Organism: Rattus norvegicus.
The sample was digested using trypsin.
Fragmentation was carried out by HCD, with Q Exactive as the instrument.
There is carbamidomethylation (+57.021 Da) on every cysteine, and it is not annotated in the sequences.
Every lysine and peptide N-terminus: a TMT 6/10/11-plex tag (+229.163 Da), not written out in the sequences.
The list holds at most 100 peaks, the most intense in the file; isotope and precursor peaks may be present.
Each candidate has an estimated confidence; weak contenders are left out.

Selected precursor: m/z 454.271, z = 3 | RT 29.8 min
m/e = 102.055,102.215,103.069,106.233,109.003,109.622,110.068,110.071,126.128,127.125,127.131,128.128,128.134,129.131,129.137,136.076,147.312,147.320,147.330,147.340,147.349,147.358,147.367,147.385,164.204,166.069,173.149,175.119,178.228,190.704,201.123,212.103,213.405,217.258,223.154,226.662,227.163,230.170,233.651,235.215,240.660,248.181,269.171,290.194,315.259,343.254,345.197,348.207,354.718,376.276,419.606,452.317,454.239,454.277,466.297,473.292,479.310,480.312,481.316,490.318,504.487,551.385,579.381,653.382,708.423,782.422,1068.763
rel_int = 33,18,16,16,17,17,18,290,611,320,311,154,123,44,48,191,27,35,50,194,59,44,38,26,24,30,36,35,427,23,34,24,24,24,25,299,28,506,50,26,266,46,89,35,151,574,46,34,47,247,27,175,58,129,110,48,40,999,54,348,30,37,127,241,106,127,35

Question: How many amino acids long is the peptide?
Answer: 7 residues in total.

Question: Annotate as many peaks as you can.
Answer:
ion	m/z
y1 +K	376.276
y2 +N	490.318
y3 +Y	653.382
y4 +E	782.422
b1 +L	343.254
b2 +H	480.312
b2^2	240.660
b3 +V	579.381
b3^2	290.194
b4 +E	708.423
b4^2	354.718
y2-17	473.292
a1	315.259
a2	452.317
a3	551.385
imm(E)	102.055
imm(H)	110.071
imm(Y)	136.076
whole tag	230.170
tag reporter	126.128
tag reporter	127.125
tag reporter	127.131
tag reporter	128.128
tag reporter	128.134
tag reporter	129.131
tag reporter	129.137
b2+i	481.316

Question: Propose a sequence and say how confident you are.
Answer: LHVEYNK
Confidence: almost certain